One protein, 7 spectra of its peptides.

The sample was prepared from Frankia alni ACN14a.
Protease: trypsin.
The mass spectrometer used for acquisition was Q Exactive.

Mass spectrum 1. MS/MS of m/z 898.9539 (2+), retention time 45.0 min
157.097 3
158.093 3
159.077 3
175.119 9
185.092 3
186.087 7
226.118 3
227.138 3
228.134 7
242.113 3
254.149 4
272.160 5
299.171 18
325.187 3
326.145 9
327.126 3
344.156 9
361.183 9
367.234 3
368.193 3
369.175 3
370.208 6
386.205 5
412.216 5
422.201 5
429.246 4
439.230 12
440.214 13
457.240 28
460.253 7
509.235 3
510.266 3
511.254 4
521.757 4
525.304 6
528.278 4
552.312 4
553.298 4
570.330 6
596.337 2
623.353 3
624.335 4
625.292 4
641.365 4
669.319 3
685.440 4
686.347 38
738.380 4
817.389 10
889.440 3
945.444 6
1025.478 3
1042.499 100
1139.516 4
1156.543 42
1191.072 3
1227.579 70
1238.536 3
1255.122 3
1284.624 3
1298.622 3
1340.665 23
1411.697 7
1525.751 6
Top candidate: SAINAIANPQMPEVGER
ID confidence: very strong
Assigned peaks: int. VG at 157.097, y(1)-NH3 at 158.093, b(2) at 159.077, y(1) at 175.119, int. NA at 186.087, int. PQ at 226.118, int. IN at 228.134, b(3)-H2O at 254.149, b(3) at 272.160, int. AIN at 299.171, y(3)-NH3 at 344.156, y(3) at 361.183, b(4)-H2O at 368.193, b(4)-NH3 at 369.175, int. AINA at 370.208, b(4) at 386.205, a(5) at 429.246, b(5)-H2O at 439.230, b(5)-NH3 at 440.214, b(5) at 457.240, y(4) at 460.253, y(9) 2+ at 521.757, b(6)-H2O at 552.312, b(6)-NH3 at 553.298, b(6) at 570.330, b(7)-H2O at 623.353, b(7)-NH3 at 624.335, b(7) at 641.365, y(6)-NH3 at 669.319, y(6) at 686.347, b(8)-NH3 at 738.380, y(7) at 817.389, y(8) at 945.444, y(9)-NH3 at 1025.478, y(9) at 1042.499, y(10)-NH3 at 1139.516, y(10) at 1156.543, y(11) at 1227.579, y(12) at 1340.665, y(13) at 1411.697, y(14) at 1525.751

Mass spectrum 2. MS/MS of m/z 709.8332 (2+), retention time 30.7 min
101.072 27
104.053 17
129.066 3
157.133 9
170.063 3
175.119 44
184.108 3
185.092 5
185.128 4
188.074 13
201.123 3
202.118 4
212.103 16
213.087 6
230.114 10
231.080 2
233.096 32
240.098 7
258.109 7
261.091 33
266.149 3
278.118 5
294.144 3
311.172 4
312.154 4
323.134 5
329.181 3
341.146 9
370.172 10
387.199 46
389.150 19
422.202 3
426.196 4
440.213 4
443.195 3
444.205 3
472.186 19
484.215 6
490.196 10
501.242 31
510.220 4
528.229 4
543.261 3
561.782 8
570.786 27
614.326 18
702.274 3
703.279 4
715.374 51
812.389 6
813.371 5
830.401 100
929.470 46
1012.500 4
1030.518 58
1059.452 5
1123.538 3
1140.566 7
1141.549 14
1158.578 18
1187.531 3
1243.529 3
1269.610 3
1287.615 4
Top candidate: MEQTVDTLNPDR
ID confidence: very strong
Assigned peaks: imm Q at 101.072, imm M at 104.053, y(1) at 175.119, int. NP-CO at 184.108, int. PD-CO at 185.092, int. TV at 201.123, int. QT-CO at 202.118, int. NP at 212.103, int. PD at 213.087, int. QT at 230.114, a(2) at 233.096, int. EQ-H2O at 240.098, int. EQ at 258.109, b(2) at 261.091, int. QTV-H2O at 311.172, int. QTV at 329.181, y(3)-NH3 at 370.172, y(3) at 387.199, b(3) at 389.150, int. LNPD at 440.213, b(4)-H2O at 472.186, y(4)-NH3 at 484.215, b(4) at 490.196, y(4) at 501.242, y(10)-H2O 2+ at 570.786, y(5) at 614.326, y(6) at 715.374, y(7)-H2O at 812.389, y(7)-NH3 at 813.371, y(7) at 830.401, y(8) at 929.470, y(9)-H2O at 1012.500, y(9) at 1030.518, y(10)-H2O at 1140.566, y(10)-NH3 at 1141.549, y(10) at 1158.578, y(11)-H2O at 1269.610, y(11) at 1287.615

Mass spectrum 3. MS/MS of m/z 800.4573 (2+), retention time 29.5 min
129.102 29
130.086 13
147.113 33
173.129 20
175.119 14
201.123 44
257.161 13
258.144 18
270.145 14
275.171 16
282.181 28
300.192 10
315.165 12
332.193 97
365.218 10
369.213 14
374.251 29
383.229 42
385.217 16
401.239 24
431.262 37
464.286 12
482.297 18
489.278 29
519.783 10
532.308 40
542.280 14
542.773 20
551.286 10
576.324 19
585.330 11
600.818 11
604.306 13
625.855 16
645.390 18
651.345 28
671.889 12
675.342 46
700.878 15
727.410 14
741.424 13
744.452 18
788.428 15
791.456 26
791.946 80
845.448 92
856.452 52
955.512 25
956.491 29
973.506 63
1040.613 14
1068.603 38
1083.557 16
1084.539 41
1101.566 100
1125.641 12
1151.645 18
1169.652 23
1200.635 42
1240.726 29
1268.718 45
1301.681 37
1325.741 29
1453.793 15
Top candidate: RVEKVEDVLTVGQK
ID confidence: very strong
Assigned peaks: y(1)-H2O at 129.102, y(1)-NH3 at 130.086, y(1) at 147.113, y(2)-H2O at 257.161, y(2)-NH3 at 258.144, y(2) at 275.171, y(3)-NH3 at 315.165, y(3) at 332.193, b(3) at 385.217, y(4) at 431.262, y(5) at 532.308, b(10)-H2O 2+ at 576.324, b(10) 2+ at 585.330, b(11)-H2O 2+ at 625.855, y(6) at 645.390, b(13) 2+ at 727.410, b(6) at 741.424, precursor-H2O 2+ at 791.456, precursor-NH3 2+ at 791.946, b(7) at 856.452, b(8) at 955.512, a(9) at 1040.613, b(9) at 1068.603, b(10)-H2O at 1151.645, b(10) at 1169.652, a(11) at 1240.726, b(11) at 1268.718, b(12) at 1325.741, b(13) at 1453.793
Likely co-fragmented peptide: LSVTVQQGIADDKAR (2+), giving y(1) at 175.119, b(2) at 201.123, b(3) at 300.192, y(3) at 374.251, b(4) at 401.239, y(4) at 489.278, y(5) at 604.306, y(6) at 675.342, y(7) at 788.428, y(8) at 845.448, y(9) at 973.506, y(10) at 1101.566, y(11) at 1200.635, y(12) at 1301.681

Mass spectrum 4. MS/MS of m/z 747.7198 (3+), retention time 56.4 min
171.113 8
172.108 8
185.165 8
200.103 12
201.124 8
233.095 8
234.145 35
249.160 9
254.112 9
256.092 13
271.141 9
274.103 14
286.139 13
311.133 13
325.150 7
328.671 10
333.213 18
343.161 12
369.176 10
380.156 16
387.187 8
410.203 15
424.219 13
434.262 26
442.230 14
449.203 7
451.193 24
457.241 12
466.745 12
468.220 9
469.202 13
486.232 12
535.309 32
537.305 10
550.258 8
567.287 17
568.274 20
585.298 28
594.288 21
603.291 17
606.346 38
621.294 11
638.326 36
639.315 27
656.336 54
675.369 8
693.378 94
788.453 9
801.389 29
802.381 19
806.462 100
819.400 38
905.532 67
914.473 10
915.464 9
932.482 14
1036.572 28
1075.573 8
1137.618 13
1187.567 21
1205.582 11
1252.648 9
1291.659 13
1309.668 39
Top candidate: QAAGSAVAYLGDTMVLSATTVSK
ID confidence: very strong
Assigned peaks: int. AV at 171.113, a(2) at 172.108, b(2) at 200.103, int. LS at 201.124, int. TM at 233.095, y(2) at 234.145, b(3)-NH3 at 254.112, int. GDT-H2O at 256.092, b(3) at 271.141, int. GDT at 274.103, int. LGD at 286.139, b(4)-NH3 at 311.133, y(3) at 333.213, int. LGDT at 387.187, y(4) at 434.262, int. YLGD at 449.203, b(6)-H2O at 468.220, b(6)-NH3 at 469.202, b(6) at 486.232, y(5) at 535.309, b(7)-H2O at 567.287, b(7)-NH3 at 568.274, b(7) at 585.298, y(6) at 606.346, b(8)-H2O at 638.326, b(8)-NH3 at 639.315, b(8) at 656.336, y(7)-H2O at 675.369, y(7) at 693.378, y(8)-H2O at 788.453, b(9)-H2O at 801.389, b(9)-NH3 at 802.381, y(8) at 806.462, b(9) at 819.400, y(9) at 905.532, b(10)-H2O at 914.473, b(10)-NH3 at 915.464, b(10) at 932.482, y(10) at 1036.572, y(11) at 1137.618, b(13)-H2O at 1187.567, b(13) at 1205.582, y(12) at 1252.648, y(13)-H2O at 1291.659, y(13) at 1309.668

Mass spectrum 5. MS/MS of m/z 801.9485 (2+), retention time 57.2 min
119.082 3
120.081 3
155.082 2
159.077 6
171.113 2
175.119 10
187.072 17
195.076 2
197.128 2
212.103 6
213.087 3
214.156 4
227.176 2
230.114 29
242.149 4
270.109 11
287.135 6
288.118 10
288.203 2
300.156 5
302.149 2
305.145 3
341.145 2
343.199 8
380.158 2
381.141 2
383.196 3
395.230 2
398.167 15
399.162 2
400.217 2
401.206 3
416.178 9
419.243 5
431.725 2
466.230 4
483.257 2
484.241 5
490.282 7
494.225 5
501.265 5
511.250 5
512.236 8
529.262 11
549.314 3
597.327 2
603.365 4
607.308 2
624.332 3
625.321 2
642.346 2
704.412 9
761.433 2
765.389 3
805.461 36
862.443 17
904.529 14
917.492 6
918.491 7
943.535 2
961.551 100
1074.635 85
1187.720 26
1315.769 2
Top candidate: GETQILGVTTLAMLR
ID confidence: very strong
Assigned peaks: a(2) at 159.077, int. LG at 171.113, y(1) at 175.119, b(2) at 187.072, int. TQ-H2O at 212.103, int. QI-CO at 214.156, int. IL at 227.176, int. TQ at 230.114, int. QI at 242.149, b(3)-H2O at 270.109, b(3) at 288.118, y(2) at 288.203, int. TQI at 343.199, b(4)-H2O at 398.167, b(4) at 416.178, y(3) at 419.243, y(4) at 490.282, a(5) at 501.265, b(5)-H2O at 511.250, b(5)-NH3 at 512.236, b(5) at 529.262, y(5) at 603.365, b(6)-H2O at 624.332, b(6)-NH3 at 625.321, b(6) at 642.346, y(6) at 704.412, y(7) at 805.461, y(8) at 904.529, y(9)-H2O at 943.535, y(9) at 961.551, y(10) at 1074.635, y(11) at 1187.720, y(12) at 1315.769

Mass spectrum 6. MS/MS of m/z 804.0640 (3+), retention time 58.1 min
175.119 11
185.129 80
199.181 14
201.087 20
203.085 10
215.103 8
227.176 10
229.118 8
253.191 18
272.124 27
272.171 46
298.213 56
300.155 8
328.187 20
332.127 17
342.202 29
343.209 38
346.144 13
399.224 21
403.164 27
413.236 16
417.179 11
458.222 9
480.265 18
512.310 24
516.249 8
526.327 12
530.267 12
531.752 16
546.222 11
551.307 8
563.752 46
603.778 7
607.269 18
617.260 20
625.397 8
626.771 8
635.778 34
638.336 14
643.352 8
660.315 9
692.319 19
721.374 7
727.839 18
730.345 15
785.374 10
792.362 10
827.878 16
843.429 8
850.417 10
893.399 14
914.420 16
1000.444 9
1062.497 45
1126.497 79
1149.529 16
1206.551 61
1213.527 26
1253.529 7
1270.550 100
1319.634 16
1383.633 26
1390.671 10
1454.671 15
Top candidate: LAILDVMAEAIGSPDEM[Oxidation]SAHAPR
ID confidence: very strong
Assigned peaks: y(1) at 175.119, b(2) at 185.129, int. IL-CO at 199.181, int. AE at 201.087, int. MA at 203.085, int. DV at 215.103, int. IL at 227.176, int. LD at 229.118, int. AEA at 272.124, y(2) at 272.171, b(3) at 298.213, int. LDV at 328.187, int. MAE at 332.127, int. ILD at 342.202, y(3) at 343.209, int. DVM at 346.144, int. MAEA at 403.164, int. DVMA at 417.179, y(4) at 480.265, b(5) at 526.327, y(10)-CH4SO 2+ at 531.752, y(5) at 551.307, y(10) 2+ at 563.752, y(12)-CH4SO 2+ at 603.778, y(11) 2+ at 607.269, b(6) at 625.397, y(12)-H2O 2+ at 626.771, y(12) 2+ at 635.778, y(6) at 638.336, y(13) 2+ at 692.319, y(7)-CH4SO at 721.374, y(14) 2+ at 727.839, y(7) at 785.374, y(15) 2+ at 792.362, y(16) 2+ at 827.878, y(8)-CH4SO at 850.417, y(17) 2+ at 893.399, y(8) at 914.420, y(19) 2+ at 1000.444, y(10)-CH4SO at 1062.497, y(10) at 1126.497, y(11)-CH4SO at 1149.529, y(12)-CH4SO at 1206.551, y(11) at 1213.527, y(12)-NH3 at 1253.529, y(12) at 1270.550, y(13)-CH4SO at 1319.634, y(13) at 1383.633, y(14)-CH4SO at 1390.671, y(14) at 1454.671

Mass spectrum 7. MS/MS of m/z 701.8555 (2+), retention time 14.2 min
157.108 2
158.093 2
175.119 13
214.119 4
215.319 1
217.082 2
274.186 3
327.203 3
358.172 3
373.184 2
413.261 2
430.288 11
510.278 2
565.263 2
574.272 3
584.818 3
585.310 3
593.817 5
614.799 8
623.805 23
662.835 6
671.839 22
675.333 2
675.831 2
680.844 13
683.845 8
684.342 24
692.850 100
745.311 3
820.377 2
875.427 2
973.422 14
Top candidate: SERENELDRVR
ID confidence: very strong
Assigned peaks: y(1)-H2O at 157.108, y(1)-NH3 at 158.093, y(1) at 175.119, b(2) at 217.082, y(2) at 274.186, b(3) at 373.184, y(3)-NH3 at 413.261, y(3) at 430.288, b(9) 2+ at 565.263, y(9)-H2O 2+ at 584.818, y(9)-NH3 2+ at 585.310, y(9) 2+ at 593.817, b(10) 2+ at 614.799, precursor-H2O 2+ at 692.850, b(6) at 745.311, b(8) at 973.422

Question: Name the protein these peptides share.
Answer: Polyribonucleotide nucleotidyltransferase (pnp, Q0RDT1).

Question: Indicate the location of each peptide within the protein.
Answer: QAAGSAVAYLGDTMVLSATTVSK (31-53), SERENELDRVR (289-299), GETQILGVTTLAMLR (370-384), MEQTVDTLNPDR (385-396), LAILDVMAEAIGSPDEMSAHAPR (555-577), SAINAIANPQMPEVGER (633-649), RVEKVEDVLTVGQK (687-700).

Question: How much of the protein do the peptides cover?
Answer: Residue count: 115 covered of 729 total (16%).